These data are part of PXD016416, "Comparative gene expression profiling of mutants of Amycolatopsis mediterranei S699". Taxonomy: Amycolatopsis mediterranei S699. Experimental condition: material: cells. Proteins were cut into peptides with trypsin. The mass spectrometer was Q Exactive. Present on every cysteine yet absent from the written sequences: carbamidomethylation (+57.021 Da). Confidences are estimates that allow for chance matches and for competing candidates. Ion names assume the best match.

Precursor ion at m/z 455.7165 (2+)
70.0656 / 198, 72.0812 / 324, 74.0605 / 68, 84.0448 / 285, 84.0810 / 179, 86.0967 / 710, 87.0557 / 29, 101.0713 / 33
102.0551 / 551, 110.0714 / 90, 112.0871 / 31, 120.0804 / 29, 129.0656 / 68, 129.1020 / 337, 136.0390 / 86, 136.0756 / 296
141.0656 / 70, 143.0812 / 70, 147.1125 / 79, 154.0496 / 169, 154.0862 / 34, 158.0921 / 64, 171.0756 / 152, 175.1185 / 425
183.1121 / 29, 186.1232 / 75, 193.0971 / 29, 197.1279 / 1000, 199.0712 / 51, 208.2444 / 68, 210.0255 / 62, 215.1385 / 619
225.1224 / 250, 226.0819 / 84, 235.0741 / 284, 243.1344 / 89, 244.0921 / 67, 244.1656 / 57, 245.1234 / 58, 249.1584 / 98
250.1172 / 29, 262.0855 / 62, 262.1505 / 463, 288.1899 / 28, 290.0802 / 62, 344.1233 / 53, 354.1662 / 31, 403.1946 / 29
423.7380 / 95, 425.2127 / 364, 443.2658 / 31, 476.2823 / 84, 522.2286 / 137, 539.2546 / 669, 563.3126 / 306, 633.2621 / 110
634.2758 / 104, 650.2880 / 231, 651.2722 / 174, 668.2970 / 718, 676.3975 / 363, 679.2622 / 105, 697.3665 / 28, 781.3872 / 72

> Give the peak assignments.
175.1185 y1; 262.1505 y2; 425.2127 y3; 539.2546 y4; 668.2970 y5; 781.3872 y6; 243.1344 b2; 158.0921 y1-NH3; 245.1234 y2-NH3; 522.2286 y4-NH3; 650.2880 y5-H2O; 651.2722 y5-NH3; 225.1224 b2-H2O; 354.1662 b3-H2O; 102.0551 a1; 215.1385 a2; 226.0819 internal EN-H2O; 244.0921 internal EN; 84.0448 immonium E-H2O; 86.0967 immonium L/I; 87.0557 immonium N; 112.0871 immonium R-NH3; 136.0756 immonium Y

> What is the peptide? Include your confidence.
ELENYSR
P(correct): 0.99

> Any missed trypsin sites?
No missed cleavages.

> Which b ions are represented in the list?
b2.

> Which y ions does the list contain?
y1, y2, y3, y4, y5 and y6.

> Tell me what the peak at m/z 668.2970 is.
m/z: 668.2970 | Ion: y5 | Description: the last 5 residues (ENYSR), charge 1+